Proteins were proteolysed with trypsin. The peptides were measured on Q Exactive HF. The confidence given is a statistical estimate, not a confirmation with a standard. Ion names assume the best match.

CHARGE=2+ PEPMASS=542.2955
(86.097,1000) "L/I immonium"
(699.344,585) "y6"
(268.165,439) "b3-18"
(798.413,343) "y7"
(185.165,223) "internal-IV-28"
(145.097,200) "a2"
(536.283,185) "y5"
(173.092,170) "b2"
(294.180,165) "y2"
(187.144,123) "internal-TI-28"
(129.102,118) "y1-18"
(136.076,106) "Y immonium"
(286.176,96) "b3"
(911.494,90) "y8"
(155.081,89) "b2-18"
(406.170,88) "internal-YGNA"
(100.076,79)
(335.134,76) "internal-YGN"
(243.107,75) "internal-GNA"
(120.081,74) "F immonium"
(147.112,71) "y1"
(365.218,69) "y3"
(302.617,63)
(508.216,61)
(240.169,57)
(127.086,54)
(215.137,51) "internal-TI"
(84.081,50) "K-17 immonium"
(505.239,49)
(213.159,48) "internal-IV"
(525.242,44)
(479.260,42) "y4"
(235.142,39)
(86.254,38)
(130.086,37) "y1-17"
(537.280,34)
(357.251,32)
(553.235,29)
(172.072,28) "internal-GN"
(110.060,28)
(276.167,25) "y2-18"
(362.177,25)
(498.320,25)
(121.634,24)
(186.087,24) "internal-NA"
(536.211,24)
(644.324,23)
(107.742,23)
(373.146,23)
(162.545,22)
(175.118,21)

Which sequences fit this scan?
ATIVYGNAFK (confidence 99%)